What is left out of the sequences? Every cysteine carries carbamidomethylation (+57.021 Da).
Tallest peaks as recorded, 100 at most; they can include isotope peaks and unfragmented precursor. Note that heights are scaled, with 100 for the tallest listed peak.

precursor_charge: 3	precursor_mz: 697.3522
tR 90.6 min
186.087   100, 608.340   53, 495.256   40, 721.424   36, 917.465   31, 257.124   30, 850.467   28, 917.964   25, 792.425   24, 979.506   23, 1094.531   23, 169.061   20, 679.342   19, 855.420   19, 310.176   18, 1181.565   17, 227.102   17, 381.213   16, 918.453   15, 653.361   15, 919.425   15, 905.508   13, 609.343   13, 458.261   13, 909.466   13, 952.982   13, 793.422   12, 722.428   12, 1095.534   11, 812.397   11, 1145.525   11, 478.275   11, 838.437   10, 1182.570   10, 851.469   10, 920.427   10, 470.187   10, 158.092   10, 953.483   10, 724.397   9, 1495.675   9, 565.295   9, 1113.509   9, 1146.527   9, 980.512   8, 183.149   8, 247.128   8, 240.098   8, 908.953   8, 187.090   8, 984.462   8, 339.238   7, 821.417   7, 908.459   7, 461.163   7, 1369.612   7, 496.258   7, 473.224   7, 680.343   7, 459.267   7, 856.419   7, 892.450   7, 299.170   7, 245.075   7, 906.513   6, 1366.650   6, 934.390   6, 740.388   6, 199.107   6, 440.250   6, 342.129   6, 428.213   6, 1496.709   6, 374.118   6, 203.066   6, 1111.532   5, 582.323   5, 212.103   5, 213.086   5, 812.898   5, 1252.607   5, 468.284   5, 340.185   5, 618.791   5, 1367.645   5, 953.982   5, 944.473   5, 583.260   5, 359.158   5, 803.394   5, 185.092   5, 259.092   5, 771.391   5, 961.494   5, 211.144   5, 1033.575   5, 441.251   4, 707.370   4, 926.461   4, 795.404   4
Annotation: 310.176 is y2, 381.213 is y3, 495.256 is y4, 608.340 is y5, 721.424 is y6, 850.467 is y7, 979.506 is y8, 1094.531 is y9, 1181.565 is y10, 1252.607 is y11, 1366.650 is y12, 812.397 is y14^2, 917.465 is y16^2, 952.982 is y17^2, 186.087 is b2, 257.124 is b3, 724.397 is b7, 838.437 is b8, 1111.532 is b11, 1369.612 is b13, 855.420 is b16^2, 961.494 is y8-18, 803.394 is y14-18^2, 908.459 is y16-18^2, 944.473 is y17-17^2, 169.061 is b2-17, 240.098 is b3-17, 707.370 is b7-17, 821.417 is b8-17, 892.450 is b9-17, 158.092 is a2, 183.149 is PL-28 internal, 203.066 is SD internal, 211.144 is PL internal, 245.075 is DE internal, 259.092 is EE internal, 299.170 is INA internal, 339.238 is PLK internal, 374.118 is DEE internal, 468.284 is PLKE internal, 582.323 is PLKEN internal, 653.361 is PLKENA internal, 187.090 is b2+i, 496.258 is y4+i, 609.343 is y5+i, 722.428 is y6+i, 812.898 is y14^2+i, 851.469 is y7+i, 908.953 is y16-18^2+i, 917.964 is y16^2+i, 953.483 is y17^2+i, 953.982 is y17^2+2i, 980.512 is y8+i, 1095.534 is y9+i, 1182.570 is y10+i, 1367.645 is y12+i
Sequence: ANAPLKENASDEEIINAYK
Reliability: 0.99
Modifications: none
Molecular formula: C90H144N24O33
Calculated mass: 2089.0328 Da
Share of listed intensity explained: 68%
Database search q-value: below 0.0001
Taxon: Aquifex aeolicus
Precursor neutral mass: 2089.035 Da

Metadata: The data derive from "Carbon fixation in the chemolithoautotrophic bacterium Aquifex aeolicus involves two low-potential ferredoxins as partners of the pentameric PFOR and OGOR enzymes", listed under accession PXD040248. In terms of species, the sample is from Aquifex aeolicus. Experimental condition: strain: VF5; material: cells; medium: SME mineral medium with thiosulfate under H2/CO2; time: late exponential phase; extract: total protein extract (5% SDS), S-Trap digestion. Digested with trypsin. Instrument: Q Exactive (fragmentation by HCD).